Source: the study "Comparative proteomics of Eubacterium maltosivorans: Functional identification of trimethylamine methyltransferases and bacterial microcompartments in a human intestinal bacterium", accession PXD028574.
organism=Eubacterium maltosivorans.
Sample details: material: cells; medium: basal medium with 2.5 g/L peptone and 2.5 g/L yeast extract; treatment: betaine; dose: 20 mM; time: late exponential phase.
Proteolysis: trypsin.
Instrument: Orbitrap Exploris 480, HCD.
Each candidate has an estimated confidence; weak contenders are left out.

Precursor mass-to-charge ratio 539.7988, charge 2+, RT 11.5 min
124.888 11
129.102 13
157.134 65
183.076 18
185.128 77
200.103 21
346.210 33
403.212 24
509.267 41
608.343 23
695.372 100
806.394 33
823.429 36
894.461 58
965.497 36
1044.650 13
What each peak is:
129.102  y1-H2O
157.134  a2
185.128  b2
200.103  internal AQ
346.210  y4
403.212  y8-H2O^2
509.267  y5
608.343  y6
695.372  y7
806.394  y8-NH3
823.429  y8
894.461  y9
965.497  y10
Top candidate: LAAQSVYGAAK, 99%
Modified residues: none
Molecular formula: C48H79N13O15
Monoisotopic mass: 1077.5819 Da
Precursor error: +1.1 ppm
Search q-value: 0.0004
Taxon: Eubacterium maltosivorans
Precursor neutral mass: 1077.583 Da